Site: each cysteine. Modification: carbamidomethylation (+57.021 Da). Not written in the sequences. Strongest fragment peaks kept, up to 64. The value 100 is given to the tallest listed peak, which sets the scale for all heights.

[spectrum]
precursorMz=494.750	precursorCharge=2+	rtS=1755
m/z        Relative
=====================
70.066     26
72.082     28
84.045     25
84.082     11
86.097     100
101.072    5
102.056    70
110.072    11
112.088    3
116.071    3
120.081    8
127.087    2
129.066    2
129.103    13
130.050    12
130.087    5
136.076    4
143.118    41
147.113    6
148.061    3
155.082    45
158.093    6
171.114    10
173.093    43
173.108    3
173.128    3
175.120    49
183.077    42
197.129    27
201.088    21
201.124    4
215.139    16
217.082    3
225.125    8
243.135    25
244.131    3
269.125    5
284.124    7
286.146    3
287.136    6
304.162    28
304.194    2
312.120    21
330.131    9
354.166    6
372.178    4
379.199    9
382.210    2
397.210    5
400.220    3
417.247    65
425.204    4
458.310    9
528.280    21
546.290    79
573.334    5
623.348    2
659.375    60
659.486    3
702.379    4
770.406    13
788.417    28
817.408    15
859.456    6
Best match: EAELELER
How sure: very high, 99%
Lower-ranked matches: nothing close
PTMs: none
Calculated monoisotopic mass: 987.4873 Da
Bonds covered: 7 of 7
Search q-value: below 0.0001
Protein: ABC transporter domain-containing protein (FUG_LOCUS511844, A0A4E9EJE0)
Location: 165-172
Order taken from the database: none
Fragment annotation: 175.120 y1; 304.162 y2; 417.247 y3; 546.290 y4; 659.375 y5; 788.417 y6; 859.456 y7; 201.088 b2; 330.131 b3; 158.093 y1-17; 287.136 y2-17; 400.220 y3-17; 528.280 y4-18; 770.406 y6-18; 183.077 b2-18; 312.120 b3-18; 425.204 b4-18; 102.056 a1; 173.093 a2; 215.139 int EL-28; 225.125 int EL-18; 243.135 int EL; 354.166 int ELE-18; 372.178 int ELE; 84.045 Imm-E-18; 86.097 Imm-L/I; 112.088 Imm-R-17

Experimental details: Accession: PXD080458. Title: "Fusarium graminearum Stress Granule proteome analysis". This one is from Fusarium graminearum. Experimental condition: extract: stress granule-enriched fraction. The protein sample was treated with trypsin for digestion. Acquisition instrument: Q Exactive.